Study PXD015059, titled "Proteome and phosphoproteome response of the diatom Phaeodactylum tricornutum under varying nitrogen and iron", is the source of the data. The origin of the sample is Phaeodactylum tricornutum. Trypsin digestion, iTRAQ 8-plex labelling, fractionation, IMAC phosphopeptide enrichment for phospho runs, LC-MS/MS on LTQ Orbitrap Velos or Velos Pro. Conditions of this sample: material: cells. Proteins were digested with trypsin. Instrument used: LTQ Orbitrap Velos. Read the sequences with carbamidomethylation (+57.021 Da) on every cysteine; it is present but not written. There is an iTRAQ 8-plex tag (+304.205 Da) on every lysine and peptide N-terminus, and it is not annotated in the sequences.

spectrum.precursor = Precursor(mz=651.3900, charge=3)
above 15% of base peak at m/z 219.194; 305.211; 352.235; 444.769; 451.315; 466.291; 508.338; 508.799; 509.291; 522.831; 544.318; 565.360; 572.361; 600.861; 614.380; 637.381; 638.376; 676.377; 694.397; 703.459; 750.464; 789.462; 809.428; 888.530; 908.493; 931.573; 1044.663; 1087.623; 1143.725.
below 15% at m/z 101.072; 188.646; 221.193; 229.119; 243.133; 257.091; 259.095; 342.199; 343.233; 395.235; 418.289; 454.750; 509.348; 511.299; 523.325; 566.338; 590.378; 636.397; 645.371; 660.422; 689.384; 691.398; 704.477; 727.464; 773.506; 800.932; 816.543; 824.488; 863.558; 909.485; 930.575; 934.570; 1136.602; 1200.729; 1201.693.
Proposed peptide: LATIIDIVDQ(deam)NK
Estimated probability: 50%
Also possible: LATIIDIVDQN(deam)K 45%
Species: Phaeodactylum tricornutum
Measured neutral mass: 1951.148 Da
Assigned peaks, assuming the first: cleaved tag at 305.211 | internal IID at 342.199 | b1+ at 418.289 | y1+ at 451.315 | y5++ at 454.750 | y6++ at 511.299 | y2+ at 565.360 | b3-H2O+ at 572.361 | b3+ at 590.378 | parent-H2O+++ at 645.371 | y3+ at 694.397 | b4+ at 703.459 | y4+ at 809.428 | b5+ at 816.543 | y5+ at 908.493 | b6+ at 931.573 | b7+ at 1044.663 | y7+ at 1136.602 | b8+ at 1143.725